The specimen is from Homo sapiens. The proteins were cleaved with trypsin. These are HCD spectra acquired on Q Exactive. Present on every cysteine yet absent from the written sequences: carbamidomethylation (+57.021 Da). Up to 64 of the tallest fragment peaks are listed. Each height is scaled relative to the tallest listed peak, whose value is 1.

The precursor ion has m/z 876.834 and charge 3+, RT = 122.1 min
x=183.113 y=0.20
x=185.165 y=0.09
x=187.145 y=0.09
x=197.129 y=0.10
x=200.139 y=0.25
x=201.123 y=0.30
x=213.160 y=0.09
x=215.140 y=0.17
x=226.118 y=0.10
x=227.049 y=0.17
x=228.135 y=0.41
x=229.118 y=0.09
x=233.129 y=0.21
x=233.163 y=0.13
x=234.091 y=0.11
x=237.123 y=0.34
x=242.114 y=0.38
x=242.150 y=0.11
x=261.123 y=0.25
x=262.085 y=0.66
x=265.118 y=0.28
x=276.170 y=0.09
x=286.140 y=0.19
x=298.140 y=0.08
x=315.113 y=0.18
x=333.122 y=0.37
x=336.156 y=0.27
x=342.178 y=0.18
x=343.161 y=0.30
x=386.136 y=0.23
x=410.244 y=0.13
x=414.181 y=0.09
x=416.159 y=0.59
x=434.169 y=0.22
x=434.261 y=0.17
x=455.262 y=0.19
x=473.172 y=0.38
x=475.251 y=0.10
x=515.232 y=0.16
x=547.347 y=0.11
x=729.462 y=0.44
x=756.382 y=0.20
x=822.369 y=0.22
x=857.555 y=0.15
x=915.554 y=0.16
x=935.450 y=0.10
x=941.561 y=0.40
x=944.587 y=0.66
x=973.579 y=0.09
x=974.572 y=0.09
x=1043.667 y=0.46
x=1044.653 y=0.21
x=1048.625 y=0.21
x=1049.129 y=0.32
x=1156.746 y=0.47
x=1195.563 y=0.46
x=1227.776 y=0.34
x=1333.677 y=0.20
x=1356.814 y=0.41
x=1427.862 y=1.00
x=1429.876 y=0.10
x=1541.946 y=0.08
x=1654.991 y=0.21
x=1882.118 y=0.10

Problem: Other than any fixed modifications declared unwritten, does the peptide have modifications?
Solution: No, nothing to report.

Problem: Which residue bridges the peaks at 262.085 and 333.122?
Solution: The observed gap, 71.037, agrees with the residue mass of alanine (A), 71.037.

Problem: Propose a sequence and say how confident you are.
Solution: TCATVTIGGINIAEALVSKGLATVIR (prob. 99%)

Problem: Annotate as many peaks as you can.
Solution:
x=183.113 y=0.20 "TV-H2O internal"
x=185.165 y=0.09 "LV-CO internal"
x=187.145 y=0.09 "TI-CO internal"
x=197.129 y=0.10 "TI-H2O internal"
x=200.139 y=0.25 "IN-CO internal"
x=201.123 y=0.30 "TV internal"
x=213.160 y=0.09 "LV internal"
x=215.140 y=0.17 "TI internal"
x=226.118 y=0.10 "?"
x=227.049 y=0.17 "?"
x=228.135 y=0.41 "IN internal"
x=229.118 y=0.09 "?"
x=233.129 y=0.21 "?"
x=233.163 y=0.13 "?"
x=234.091 y=0.11 "a2"
x=237.123 y=0.34 "?"
x=242.114 y=0.38 "?"
x=242.150 y=0.11 "GLA internal"
x=261.123 y=0.25 "?"
x=262.085 y=0.66 "b2"
x=265.118 y=0.28 "?"
x=276.170 y=0.09 "?"
x=286.140 y=0.19 "?"
x=298.140 y=0.08 "?"
x=315.113 y=0.18 "b3-H2O"
x=333.122 y=0.37 "b3"
x=336.156 y=0.27 "?"
x=342.178 y=0.18 "GGIN internal"
x=343.161 y=0.30 "?"
x=386.136 y=0.23 "?"
x=410.244 y=0.13 "?"
x=414.181 y=0.09 "?"
x=416.159 y=0.59 "b4-H2O"
x=434.169 y=0.22 "b4"
x=434.261 y=0.17 "?"
x=455.262 y=0.19 "?"
x=473.172 y=0.38 "?"
x=475.251 y=0.10 "?"
x=515.232 y=0.16 "b5-H2O"
x=547.347 y=0.11 "?"
x=729.462 y=0.44 "y7"
x=756.382 y=0.20 "?"
x=822.369 y=0.22 "?"
x=857.555 y=0.15 "y8"
x=915.554 y=0.16 "?"
x=935.450 y=0.10 "?"
x=941.561 y=0.40 "y19++"
x=944.587 y=0.66 "y9"
x=973.579 y=0.09 "?"
x=974.572 y=0.09 "?"
x=1043.667 y=0.46 "y10"
x=1044.653 y=0.21 "?"
x=1048.625 y=0.21 "y21++"
x=1049.129 y=0.32 "y21++ isotope"
x=1156.746 y=0.47 "y11"
x=1195.563 y=0.46 "?"
x=1227.776 y=0.34 "y12"
x=1333.677 y=0.20 "?"
x=1356.814 y=0.41 "y13"
x=1427.862 y=1.00 "y14"
x=1429.876 y=0.10 "?"
x=1541.946 y=0.08 "?"
x=1654.991 y=0.21 "y16"
x=1882.118 y=0.10 "y19"

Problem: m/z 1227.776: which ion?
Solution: You are looking at y12 at m/z 1227.776, which corresponds to the last 12 residues (ALVSKGLATVIR), charge 1+.

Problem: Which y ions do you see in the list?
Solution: y7, y8, y9, y10, y11, y12, y13, y14, y16, y19 and y21.